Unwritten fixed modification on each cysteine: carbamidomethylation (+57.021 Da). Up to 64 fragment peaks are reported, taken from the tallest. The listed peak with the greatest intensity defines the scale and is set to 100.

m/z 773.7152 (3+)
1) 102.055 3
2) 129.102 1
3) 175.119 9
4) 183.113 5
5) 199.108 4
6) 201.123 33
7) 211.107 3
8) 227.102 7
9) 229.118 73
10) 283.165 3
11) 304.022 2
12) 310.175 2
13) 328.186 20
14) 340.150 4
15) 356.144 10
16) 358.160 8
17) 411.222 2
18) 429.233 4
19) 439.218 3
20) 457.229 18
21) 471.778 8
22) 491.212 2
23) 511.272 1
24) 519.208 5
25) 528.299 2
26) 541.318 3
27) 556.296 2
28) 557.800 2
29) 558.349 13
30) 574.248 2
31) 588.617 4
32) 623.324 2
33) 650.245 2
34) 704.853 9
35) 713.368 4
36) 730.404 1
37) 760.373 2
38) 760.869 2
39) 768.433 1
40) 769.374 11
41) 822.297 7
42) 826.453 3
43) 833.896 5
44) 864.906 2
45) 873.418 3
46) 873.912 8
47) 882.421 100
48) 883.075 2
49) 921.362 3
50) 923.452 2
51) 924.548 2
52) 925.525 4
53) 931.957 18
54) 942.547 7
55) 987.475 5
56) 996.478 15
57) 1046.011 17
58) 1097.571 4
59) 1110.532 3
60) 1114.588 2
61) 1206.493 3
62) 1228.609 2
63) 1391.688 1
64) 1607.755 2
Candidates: {"VEVEVPEEYMGDVIGDLNRR": "99%"}
Organism: Helicobacter cinaedi
Precursor neutral mass: 2318.124 Da
Explained peaks:
- 102.055: immonium E
- 175.119: y1+
- 199.108: PE-CO internal
- 201.123: a2+
- 211.107: b2-H2O+
- 227.102: PE internal
- 229.118: b2+
- 310.175: b3-H2O+
- 328.186: b3+
- 340.150: EVE-H2O internal
- 356.144: PEE internal
- 358.160: EVE internal
- 429.233: a4+
- 439.218: b4-H2O+
- 457.229: b4+
- 471.778: y8++
- 519.208: PEEY internal
- 528.299: a5+
- 541.318: y4-NH3+
- 556.296: b5+
- 557.800: y10++
- 558.349: y4+
- 623.324: y11++
- 650.245: PEEYM internal
- 704.853: y12++
- 713.368: y6-NH3+
- 760.373: y13-H2O++
- 760.869: y13-H2O++ M+1
- 769.374: y13++
- 826.453: y7-NH3+
- 833.896: y14++
- 873.418: y15-H2O++
- 873.912: y15-NH3++
- 882.421: y15++
- 925.525: y8-NH3+
- 931.957: y16++
- 942.547: y8+
- 987.475: y17-H2O++
- 996.478: y17++
- 1046.011: y18++
- 1097.571: y10-NH3+
- 1110.532: y19++
- 1114.588: y10+
- 1228.609: y11-NH3+

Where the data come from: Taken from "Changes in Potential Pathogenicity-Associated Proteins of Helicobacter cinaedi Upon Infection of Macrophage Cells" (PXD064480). Taxon: Helicobacter cinaedi CCUG 18818 = ATCC BAA-847. Proteome of Helicobacter cinaedi strain BAA-847 was profiled under standard culture conditions and after 24 h infection of M1-type macrophages derived from donor blood, to find proteins linked to pathogenicity and foam cell formation. Conditions of this sample: strain: ATCC BAA-847. Digestion was done with trypsin. Note that the instrument was Q Exactive HF.